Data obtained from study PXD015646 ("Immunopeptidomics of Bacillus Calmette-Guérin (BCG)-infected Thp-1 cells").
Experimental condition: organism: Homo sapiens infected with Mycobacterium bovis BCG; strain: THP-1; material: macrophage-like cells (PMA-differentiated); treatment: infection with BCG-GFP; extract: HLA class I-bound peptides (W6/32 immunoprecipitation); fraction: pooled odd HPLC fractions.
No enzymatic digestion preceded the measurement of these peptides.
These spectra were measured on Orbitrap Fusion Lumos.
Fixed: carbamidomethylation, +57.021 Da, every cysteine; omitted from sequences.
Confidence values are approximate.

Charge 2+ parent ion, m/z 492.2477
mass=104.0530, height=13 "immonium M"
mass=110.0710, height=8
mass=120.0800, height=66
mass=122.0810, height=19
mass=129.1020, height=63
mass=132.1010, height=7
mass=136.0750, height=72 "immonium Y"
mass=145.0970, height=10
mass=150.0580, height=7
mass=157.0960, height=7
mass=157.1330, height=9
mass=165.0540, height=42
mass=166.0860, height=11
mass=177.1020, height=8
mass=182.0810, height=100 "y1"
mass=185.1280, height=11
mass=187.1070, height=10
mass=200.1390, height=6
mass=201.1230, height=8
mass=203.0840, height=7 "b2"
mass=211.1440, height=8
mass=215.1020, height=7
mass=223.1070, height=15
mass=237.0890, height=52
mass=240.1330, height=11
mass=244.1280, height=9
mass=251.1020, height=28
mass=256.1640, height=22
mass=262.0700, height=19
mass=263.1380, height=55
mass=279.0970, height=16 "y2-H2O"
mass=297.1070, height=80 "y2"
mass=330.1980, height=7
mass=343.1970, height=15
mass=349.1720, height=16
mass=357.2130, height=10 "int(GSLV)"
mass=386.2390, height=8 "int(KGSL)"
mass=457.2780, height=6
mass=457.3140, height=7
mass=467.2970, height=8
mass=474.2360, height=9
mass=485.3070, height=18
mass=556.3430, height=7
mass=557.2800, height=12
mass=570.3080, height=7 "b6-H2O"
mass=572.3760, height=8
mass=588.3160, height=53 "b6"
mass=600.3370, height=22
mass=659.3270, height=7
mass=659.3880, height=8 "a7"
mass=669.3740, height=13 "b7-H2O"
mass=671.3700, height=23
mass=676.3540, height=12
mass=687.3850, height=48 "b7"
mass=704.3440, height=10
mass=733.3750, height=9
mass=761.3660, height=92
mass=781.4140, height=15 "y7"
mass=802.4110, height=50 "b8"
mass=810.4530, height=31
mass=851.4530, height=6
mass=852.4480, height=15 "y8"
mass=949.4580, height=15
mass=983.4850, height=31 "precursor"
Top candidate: MAKGSLVDY
Match probability: 99%
Modified residues: none; Calculated monoisotopic mass: 982.4794 Da; Mass error: +1.5 ppm; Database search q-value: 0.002